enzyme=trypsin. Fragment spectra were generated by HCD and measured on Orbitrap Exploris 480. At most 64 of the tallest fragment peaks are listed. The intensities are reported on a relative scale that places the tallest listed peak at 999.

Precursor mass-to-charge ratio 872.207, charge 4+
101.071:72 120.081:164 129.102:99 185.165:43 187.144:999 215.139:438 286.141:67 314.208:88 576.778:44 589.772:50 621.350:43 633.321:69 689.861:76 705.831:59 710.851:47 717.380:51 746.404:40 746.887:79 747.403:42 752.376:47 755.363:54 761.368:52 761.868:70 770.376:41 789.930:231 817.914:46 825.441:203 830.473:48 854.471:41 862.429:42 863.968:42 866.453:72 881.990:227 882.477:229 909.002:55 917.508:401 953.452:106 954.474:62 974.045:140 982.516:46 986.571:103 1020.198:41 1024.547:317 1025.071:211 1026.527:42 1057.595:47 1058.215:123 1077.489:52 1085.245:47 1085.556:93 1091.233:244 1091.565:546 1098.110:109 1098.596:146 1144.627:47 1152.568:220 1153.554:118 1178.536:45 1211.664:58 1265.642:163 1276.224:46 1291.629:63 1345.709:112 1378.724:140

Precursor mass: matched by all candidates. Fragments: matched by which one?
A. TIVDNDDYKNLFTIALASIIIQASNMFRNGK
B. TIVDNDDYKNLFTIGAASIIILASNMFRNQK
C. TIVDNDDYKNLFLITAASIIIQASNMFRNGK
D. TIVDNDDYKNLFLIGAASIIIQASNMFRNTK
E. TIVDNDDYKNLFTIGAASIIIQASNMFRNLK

A, peptide TIVDNDDYKNLFTIALASIIIQASNMFRNGK.

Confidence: 99%
Ions assigned: 621.350 y5, 752.376 y6, 953.452 y8, 1152.568 y10, 576.778 y10²⁺, 1265.642 y11, 633.321 y11²⁺, 1378.724 y12, 689.861 y12²⁺, 746.404 y13²⁺, 789.930 y14²⁺, 825.441 y15²⁺, 881.990 y16²⁺, 917.508 y17²⁺, 974.045 y18²⁺, 1098.110 y20²⁺, 1211.664 y22²⁺, 1058.215 y28³⁺, 1091.233 y29³⁺, 215.139 b2, 314.208 b3, 1178.536 b10, 589.772 b10²⁺, 1291.629 b11, 770.376 b13²⁺, 862.429 b15²⁺, 954.474 b17²⁺, 129.102 y1-H2O, 909.002 y17-NH3²⁺, 710.851 b12-H2O²⁺, 761.368 b13-H2O²⁺, 761.868 b13-NH3²⁺, 817.914 b14-H2O²⁺, 187.144 a2, 101.071 immonium Q, 120.081 immonium F, 1091.565 y29³⁺+i